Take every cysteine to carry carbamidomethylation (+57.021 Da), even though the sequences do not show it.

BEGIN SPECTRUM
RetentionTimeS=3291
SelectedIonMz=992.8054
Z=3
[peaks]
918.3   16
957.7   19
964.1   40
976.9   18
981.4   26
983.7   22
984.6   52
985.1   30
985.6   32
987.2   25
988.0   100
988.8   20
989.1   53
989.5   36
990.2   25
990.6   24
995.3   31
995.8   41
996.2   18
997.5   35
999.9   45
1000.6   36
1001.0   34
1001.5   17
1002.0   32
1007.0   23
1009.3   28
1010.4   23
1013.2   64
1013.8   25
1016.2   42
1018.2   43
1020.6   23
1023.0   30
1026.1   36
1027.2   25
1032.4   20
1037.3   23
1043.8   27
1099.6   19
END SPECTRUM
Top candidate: GKPVAICGLGDAAGYADNFVDAMEELHR (confidence 0.60)
Neutral mass: 2975.394 Da
Peak annotations: 1000.6 -> y8 | 1099.6 -> y9

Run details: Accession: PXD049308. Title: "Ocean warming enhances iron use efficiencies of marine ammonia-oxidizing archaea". The sample material stems from Nitrosopumilus maritimus SCM1. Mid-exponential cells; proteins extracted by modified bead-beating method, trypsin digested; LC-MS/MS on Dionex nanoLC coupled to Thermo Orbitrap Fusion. Recorded for this sample: strain: SCM1; material: whole cells; medium: trace metal clean medium with 1 mM ammonia. The enzyme used for digestion was trypsin. Mass spectrometer used: Orbitrap Fusion. Low-resolution MS/MS; allow 0.5 m/z on fragment masses.